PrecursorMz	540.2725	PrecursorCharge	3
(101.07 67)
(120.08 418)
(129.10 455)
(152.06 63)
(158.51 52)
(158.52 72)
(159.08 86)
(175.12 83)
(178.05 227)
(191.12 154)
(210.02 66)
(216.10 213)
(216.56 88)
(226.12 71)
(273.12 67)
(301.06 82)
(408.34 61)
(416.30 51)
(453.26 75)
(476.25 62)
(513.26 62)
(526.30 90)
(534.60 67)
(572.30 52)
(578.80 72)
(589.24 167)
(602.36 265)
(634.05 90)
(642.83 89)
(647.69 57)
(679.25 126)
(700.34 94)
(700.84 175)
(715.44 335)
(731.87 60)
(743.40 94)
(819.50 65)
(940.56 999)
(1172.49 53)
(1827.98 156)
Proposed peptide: TGNMM(ox)QPQLADKIR
Match probability: 50%
Runners-up: TGNM(ox)MQPQLADKIR (45%)
The doubt is over which residue is modified.
Source protein: Valine--tRNA ligase (valS, Q8XCB3); Location: 582-595; Species: Escherichia coli; Precursor neutral mass: 1617.796 Da
Peak identities, assuming the first:
ion	m/z
y1 +R	175.12
y3 +KI	416.30
y5 +AD	602.36
y6 +L	715.44
y8 +PQ	940.56
b2 +TG	159.08
b3 +N	273.12
b6 +MM(ox)Q	679.25
y9-NH3(2+)	526.30
prec-NH3(3+)	534.60
imm(Q)	101.07

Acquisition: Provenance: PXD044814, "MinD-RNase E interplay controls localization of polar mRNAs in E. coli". Sample origin: Escherichia coli. Sample conditions: strain: chi1488 (minicell-producing); material: minicells (cell poles); extract: anti-GFP pull-down of MS2-GFP-bound RNA, on-bead tryptic digest. Protease used: trypsin. Instrument for these spectra: Q Exactive Plus. The software merged each recognised isotope cluster into one peak at charge 1.